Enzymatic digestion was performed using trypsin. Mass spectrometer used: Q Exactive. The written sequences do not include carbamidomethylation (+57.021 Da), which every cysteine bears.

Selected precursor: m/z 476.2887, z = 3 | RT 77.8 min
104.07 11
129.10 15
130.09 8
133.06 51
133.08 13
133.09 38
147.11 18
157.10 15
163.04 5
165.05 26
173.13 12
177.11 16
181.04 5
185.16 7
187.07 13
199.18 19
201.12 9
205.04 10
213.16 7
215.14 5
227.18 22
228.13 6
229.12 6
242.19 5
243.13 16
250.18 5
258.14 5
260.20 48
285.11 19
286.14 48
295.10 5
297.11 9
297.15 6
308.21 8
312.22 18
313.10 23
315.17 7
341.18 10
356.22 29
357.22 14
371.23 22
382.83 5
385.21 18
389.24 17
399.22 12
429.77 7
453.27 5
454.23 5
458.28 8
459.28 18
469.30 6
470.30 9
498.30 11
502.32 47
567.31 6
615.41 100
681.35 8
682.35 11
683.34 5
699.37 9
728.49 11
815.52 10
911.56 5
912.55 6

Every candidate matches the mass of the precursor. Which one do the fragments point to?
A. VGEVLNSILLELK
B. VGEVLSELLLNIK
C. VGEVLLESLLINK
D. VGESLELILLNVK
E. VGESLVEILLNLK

VGEVLNSILLELK, choice A.

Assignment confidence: 99%
What each peak is: 129.10: a2, 130.09: y1-NH3, 147.11: y1, 157.10: b2, 173.13: SI-CO internal, 185.16: VL-CO internal, 187.07: GE internal, 199.18: IL-CO internal, 201.12: SI internal, 213.16: VL internal, 215.14: LE-CO internal, 227.18: IL internal, 228.13: LN internal, 229.12: EV internal, 242.19: y2-H2O, 243.13: LE internal, 258.14: a3, 260.20: y2, 286.14: b3, 297.15: LNS-H2O internal, 308.21: y5²⁺, 315.17: LNS internal, 356.22: LLE internal, 371.23: y3-H2O, 385.21: b4, 389.24: y3, 399.22: GEVL internal, 469.30: ILLE internal, 470.30: a5, 498.30: b5, 502.32: y4, 615.41: y5, 681.35: b7-H2O, 682.35: b7-NH3, 699.37: b7, 728.49: y6, 815.52: y7, 911.56: y8-H2O